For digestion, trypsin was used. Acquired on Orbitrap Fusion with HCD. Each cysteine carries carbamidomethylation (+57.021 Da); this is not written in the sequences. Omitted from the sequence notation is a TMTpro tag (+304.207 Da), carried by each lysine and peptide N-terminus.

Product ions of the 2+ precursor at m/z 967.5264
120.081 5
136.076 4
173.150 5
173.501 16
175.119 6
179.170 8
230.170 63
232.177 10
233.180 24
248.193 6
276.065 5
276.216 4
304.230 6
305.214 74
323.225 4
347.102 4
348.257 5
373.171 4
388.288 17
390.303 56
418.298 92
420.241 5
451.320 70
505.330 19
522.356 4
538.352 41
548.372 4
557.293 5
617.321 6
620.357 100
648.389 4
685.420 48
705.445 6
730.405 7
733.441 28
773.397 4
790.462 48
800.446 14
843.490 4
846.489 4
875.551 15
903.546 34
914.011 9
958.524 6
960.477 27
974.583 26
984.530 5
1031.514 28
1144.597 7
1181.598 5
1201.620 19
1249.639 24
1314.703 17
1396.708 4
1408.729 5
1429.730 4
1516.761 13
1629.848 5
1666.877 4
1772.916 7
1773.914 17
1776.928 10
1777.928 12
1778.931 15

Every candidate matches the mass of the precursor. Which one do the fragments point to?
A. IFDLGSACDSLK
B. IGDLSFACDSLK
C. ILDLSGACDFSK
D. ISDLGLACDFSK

D fits best. Matched fragment ions of the b and y series: 3 for A, 5 for B, 12 for C and 20 for D.

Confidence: near certain
Peak annotations: 451.320 = y1, 538.352 = y2, 685.420 = y3, 800.446 = y4, 960.477 = y5, 1031.514 = y6, 1144.597 = y7, 1201.620 = y8, 1314.703 = y9, 1429.730 = y10, 1516.761 = y11, 418.298 = b1, 505.330 = b2, 620.357 = b3, 733.441 = b4, 790.462 = b5, 903.546 = b6, 974.583 = b7, 1249.639 = b9, 1396.708 = b10, 390.303 = a1, 705.445 = a4, 875.551 = a6, 958.524 = precursor-H2O++, 276.065 = int. CD, 347.102 = int. ACD, 373.171 = int. SDLG, 120.081 = immonium F, 305.214 = cleaved tag